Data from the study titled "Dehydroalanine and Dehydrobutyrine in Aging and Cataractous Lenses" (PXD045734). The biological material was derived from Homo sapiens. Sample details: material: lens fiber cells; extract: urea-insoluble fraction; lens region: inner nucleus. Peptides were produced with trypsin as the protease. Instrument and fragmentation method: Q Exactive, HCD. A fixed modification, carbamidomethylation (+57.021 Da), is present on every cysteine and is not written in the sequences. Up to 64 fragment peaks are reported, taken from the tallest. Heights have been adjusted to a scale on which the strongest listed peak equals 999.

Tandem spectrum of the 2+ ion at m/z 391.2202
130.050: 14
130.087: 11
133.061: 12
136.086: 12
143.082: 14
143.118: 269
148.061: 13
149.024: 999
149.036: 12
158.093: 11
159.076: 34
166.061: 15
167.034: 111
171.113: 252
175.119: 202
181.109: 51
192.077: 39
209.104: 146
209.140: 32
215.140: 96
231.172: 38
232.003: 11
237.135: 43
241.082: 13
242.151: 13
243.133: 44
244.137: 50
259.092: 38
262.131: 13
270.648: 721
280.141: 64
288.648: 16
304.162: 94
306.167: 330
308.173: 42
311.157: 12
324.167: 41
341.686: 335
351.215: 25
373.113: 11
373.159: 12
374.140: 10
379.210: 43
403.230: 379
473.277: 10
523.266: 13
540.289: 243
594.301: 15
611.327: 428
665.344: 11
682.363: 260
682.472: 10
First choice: VAAHVQ(+0.98)R
Estimated probability: 99%
Competing matches: nothing close
Mods: deamidation on Q6; Formula: C33H56N12O10; Precursor mass error: +2.1 ppm; Share of listed intensity explained: 70%; Bond coverage: 6 of 6; Source protein: Filensin (BFSP1, Q12934); Protein positions: 51-57; Taxon: Homo sapiens; Neutral mass: 780.426 Da
Peaks accounted for:
mz,ion
143.08,AA internal
143.12,a2
158.09,y1-NH3
171.11,b2
175.12,y1
181.11,AH-CO internal
209.10,AH internal
209.14,HV-CO internal
237.14,HV internal
242.15,b3
270.65,y4²⁺
280.14,AAH internal
304.16,y2
306.17,y5²⁺
308.17,AHV internal
341.69,y6²⁺
351.22,a4
379.21,b4
403.23,y3
523.27,y4-NH3
540.29,y4
594.30,y5-NH3
611.33,y5
665.34,y6-NH3
682.36,y6